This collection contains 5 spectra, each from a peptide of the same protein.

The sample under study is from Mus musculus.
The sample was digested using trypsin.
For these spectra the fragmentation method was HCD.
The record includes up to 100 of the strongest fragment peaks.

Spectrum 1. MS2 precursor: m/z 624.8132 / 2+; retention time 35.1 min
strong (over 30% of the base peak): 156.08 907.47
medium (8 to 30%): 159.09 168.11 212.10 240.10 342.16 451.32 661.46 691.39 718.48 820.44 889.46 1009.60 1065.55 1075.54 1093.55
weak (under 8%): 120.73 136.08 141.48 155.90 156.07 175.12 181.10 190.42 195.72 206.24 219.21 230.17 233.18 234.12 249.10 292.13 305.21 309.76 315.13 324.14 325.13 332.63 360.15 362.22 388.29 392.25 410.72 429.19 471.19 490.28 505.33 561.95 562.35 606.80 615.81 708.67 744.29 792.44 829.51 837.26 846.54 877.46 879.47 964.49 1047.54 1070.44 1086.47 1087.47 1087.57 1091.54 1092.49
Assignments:
156.08  y1 +H
342.16  y2 +W
429.19  y3 +S
744.29  y6 +GEE
392.25  b1 +[TMTpro]-S
505.33  b2 +L
562.35  b3 +G
691.39  b4 +E
820.44  b5 +E
907.47  b6 +S
1093.55  b7 +W
324.14  y2-H2O
889.46  b6-H2O
1075.54  b7-H2O
792.44  a5
879.47  a6
1065.55  a7
615.81  parent-H2O++
159.09  W immonium
305.21  tag ion
Assignment: [TMTpro]-SLGEESWH (confidence 0.99)

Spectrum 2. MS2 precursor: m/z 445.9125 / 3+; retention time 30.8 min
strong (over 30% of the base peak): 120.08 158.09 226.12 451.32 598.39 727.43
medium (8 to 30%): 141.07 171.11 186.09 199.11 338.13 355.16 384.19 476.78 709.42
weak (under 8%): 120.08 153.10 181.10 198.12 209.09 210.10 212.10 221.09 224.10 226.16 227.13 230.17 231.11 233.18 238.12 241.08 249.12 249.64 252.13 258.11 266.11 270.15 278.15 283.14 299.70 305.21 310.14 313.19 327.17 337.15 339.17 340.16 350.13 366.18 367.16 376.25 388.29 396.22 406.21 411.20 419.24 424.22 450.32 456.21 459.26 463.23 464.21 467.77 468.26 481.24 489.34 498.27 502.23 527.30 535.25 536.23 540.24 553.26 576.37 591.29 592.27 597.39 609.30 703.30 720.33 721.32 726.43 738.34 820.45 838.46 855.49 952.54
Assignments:
451.32  y1 +K[TMTpro]
226.16  y1++
598.39  y2 +F
299.70  y2++
727.43  y3 +E
855.49  y4 +Q
952.54  y5 +P
476.78  y5++
527.30  y6++ +T
186.09  b2 +NA
283.14  b3 +P
384.19  b4 +T
481.24  b5 +P
609.30  b6 +Q
738.34  b7 +E
709.42  y3-H2O
838.46  y4-NH3
419.24  y4-H2O++
467.77  y5-H2O++
468.26  y5-NH3++
266.11  b3-NH3
366.18  b4-H2O
367.16  b4-NH3
463.23  b5-H2O
464.21  b5-NH3
591.29  b6-H2O
592.27  b6-NH3
720.33  b7-H2O
721.32  b7-NH3
158.09  a2
171.11  int(PT-CO)
181.10  int(PT-H2O)
198.12  int(PQ-CO)
199.11  int(PT)
226.12  int(PQ)
252.13  int(APT-H2O)
258.11  int(QE)
270.15  int(APT)
327.17  int(TPQ)
337.15  int(PQE-H2O)
355.16  int(PQE)
424.22  int(PTPQ)
456.21  int(TPQE)
502.23  int(PQEF)
553.26  int(PTPQE)
120.08  F immonium
305.21  tag ion
Assignment: NAPTPQEFK[TMTpro] (confidence 0.99)

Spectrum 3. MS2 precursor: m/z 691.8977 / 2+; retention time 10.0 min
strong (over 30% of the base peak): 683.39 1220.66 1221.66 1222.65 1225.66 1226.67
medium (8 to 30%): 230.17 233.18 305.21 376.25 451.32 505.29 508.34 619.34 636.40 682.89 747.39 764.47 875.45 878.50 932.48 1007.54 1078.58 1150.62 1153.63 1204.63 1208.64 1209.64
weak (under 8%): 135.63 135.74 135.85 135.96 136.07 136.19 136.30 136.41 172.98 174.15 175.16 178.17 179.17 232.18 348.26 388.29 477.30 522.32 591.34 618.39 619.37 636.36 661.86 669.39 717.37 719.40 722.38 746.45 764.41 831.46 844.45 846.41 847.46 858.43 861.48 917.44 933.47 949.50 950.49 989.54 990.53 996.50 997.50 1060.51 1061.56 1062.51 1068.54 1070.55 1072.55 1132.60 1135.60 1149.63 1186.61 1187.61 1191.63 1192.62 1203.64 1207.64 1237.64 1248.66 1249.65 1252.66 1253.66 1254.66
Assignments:
451.32  y1 +K[TMTpro]
508.34  y2 +G
636.40  y3 +Q
764.47  y4 +Q
878.50  y5 +N
1007.54  y6 +E
376.25  b1 +[TMTpro]-A
505.29  b2 +E
619.34  b3 +N
747.39  b4 +Q
875.45  b5 +Q
932.48  b6 +G
618.39  y3-H2O
619.37  y3-NH3
746.45  y4-H2O
861.48  y5-NH3
989.54  y6-H2O
990.53  y6-NH3
858.43  b5-NH3
348.26  a1
477.30  a2
591.34  a3
719.40  a4
847.46  a5
682.89  parent-H2O++
683.39  parent-NH3++
305.21  tag ion
Assignment: [TMTpro]-AENQQGK[TMTpro] (confidence 0.99)

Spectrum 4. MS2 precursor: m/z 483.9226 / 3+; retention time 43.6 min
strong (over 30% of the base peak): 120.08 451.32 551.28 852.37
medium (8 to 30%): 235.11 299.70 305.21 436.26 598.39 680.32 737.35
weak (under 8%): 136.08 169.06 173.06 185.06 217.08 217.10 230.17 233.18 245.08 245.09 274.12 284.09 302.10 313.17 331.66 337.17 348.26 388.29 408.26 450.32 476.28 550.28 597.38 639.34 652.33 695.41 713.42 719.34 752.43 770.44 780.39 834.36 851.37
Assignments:
451.32  y1 +K[TMTpro]
598.39  y2 +F
299.70  y2++
713.42  y3 +N[Deamidated]
770.44  y4 +G
436.26  b1 +[TMTpro]-M
551.28  b2 +D
680.32  b3 +E
737.35  b4 +G
852.37  b5 +N[Deamidated]
695.41  y3-H2O
752.43  y4-H2O
719.34  b4-H2O
834.36  b5-H2O
408.26  a1
652.33  a3
173.06  int(GN[Deamidated])
217.08  int(DE-CO)
245.08  int(DE)
284.09  int(DEG-H2O)
302.10  int(DEG)
120.08  F immonium
305.21  tag ion
Assignment: [TMTpro]-MDEGN[Deamidated]FK[TMTpro] (confidence 0.99)

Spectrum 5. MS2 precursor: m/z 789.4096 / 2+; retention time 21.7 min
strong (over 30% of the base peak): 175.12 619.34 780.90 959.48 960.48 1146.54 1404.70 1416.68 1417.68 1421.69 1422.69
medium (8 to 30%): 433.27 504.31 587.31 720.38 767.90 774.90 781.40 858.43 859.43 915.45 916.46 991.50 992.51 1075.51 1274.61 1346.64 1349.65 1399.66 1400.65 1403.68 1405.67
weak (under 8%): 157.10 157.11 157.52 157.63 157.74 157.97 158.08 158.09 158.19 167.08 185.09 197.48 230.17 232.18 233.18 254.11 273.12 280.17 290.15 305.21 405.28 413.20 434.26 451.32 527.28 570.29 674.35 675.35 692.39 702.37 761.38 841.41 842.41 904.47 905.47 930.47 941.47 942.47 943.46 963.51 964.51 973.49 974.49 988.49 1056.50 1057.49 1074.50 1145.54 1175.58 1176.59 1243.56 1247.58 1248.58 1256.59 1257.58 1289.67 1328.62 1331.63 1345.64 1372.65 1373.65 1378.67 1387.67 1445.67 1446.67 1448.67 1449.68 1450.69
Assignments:
175.12  y1 +R
290.15  y2 +D
587.31  y5 +PSI
674.35  y6 +S
761.38  y7 +S
858.43  y8 +P
959.48  y9 +T
1074.50  y10 +D
1145.54  y11 +A
433.27  b1 +[TMTpro]-Q
504.31  b2 +A
619.34  b3 +D
720.38  b4 +T
904.47  b6 +PS
991.50  b7 +S
1175.58  b9 +PS
157.11  y1-H2O
158.09  y1-NH3
273.12  y2-NH3
570.29  y5-NH3
841.41  y8-NH3
941.47  y9-H2O
1056.50  y10-H2O
702.37  b4-H2O
973.49  b7-H2O
405.28  a1
692.39  a4
963.51  a7
413.20  int(PSID)
305.21  tag ion
905.47  b6 M+1
Assignment: [TMTpro]-QADTPSSPSIDR (confidence 0.99)

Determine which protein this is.
Neural cell adhesion molecule 1 (Ncam1, P13595).

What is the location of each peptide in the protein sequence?
NAPTPQEFK (122-130), QADTPSSPSIDR (497-508), SLGEESWH (540-547), AENQQGK (676-682), MDEGNFK (1023-1029).

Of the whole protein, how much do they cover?
Coverage = 43/1115 residues = 4%.